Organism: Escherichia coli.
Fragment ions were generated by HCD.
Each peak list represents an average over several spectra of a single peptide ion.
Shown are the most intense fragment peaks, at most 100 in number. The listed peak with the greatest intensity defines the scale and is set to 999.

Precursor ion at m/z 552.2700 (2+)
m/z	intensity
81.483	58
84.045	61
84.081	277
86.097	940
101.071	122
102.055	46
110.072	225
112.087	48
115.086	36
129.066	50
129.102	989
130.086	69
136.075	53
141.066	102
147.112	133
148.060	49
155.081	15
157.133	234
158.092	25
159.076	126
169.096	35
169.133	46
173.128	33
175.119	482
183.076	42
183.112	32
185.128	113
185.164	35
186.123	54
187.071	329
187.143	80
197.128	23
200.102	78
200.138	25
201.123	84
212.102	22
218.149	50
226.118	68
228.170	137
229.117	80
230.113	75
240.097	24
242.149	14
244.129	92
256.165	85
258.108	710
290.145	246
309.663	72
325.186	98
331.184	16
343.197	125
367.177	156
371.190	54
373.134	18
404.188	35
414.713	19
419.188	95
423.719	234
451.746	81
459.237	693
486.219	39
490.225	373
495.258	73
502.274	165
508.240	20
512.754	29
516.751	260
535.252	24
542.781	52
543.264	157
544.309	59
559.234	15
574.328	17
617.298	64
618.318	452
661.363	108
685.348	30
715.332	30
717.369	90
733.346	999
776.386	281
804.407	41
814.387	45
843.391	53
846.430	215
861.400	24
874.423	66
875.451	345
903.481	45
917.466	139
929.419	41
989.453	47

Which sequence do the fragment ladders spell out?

The precursor ion (m/z 552.2700, charge 2+) has a neutral mass of 1102.525 Da.

Reading from the C-terminal end, the y series starts at water plus a proton (19.018):
y1 175.119: +156.101 = R
y2 290.145: +115.026 = D
y3 419.188: +129.043 = E
y4 490.225: +71.037 = A
y5 618.318: +128.093 = K
y6 733.346: +115.028 = D
y7 846.430: +113.084 = L/I
y8 917.466: +71.036 = A
MH+ - last y ion: 186.07 = a mass that would fit W, or A + D, or E + G

b ladder, read from the N-terminal end, beginning with a proton (1.007):
b(n) 187.071: +186.064 = a mass that would fit W, or A + D, or E + G
b(n) 258.108: +71.037 = A
b(n) 371.190: +113.082 = L/I
b(n) 486.219: +115.029 = D
b(n) 685.348: +199.129 = a mass that would fit A + K
b(n) 814.387: +129.039 = E
b(n) 929.419: +115.032 = D
Gap between the last b ion and the whole peptide (MH+, less water): 156.10 = R

Combined: <186.064>ALDKAEDR. These steps give only the mass of each gap. Each L may be isoleucine.

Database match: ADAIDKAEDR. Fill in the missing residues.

The gap of 186.064 is AD, calculated 186.064.
Calculated mass 1102.525 Da; observed 1102.525 Da.

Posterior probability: 0.99
Peak identities: 84.045 (immonium E-18); 84.081 (immonium K-17); 86.097 (immonium L/I); 102.055 (immonium E); 112.087 (immonium R-17); 157.133 (internal-AI-28); 158.092 (y1-17); 159.076 (a2); 175.119 (y1); 185.128 (internal-AI); 187.071 (b2); 200.138 (internal-KA); 201.123 (internal-ID-28); 229.117 (internal-ID); 230.113 (a3); 240.097 (b3-18); 244.129 (internal-DK); 258.108 (b3); 290.145 (y2); 309.663 (y5(2+)); 343.197 (a4); 367.177 (y6(2+)); 371.190 (b4); 414.713 (y7-18(2+)); 419.188 (y3); 423.719 (y7(2+)); 459.237 (y8(2+)); 486.219 (b5); 490.225 (y4); 508.240 (y9-17(2+)); 516.751 (y9(2+)); 543.264 (precursor-18(2+)); 618.318 (y5); 685.348 (b7); 715.332 (y6-18); 733.346 (y6); 814.387 (b8); 846.430 (y7); 917.466 (y8); 929.419 (b9)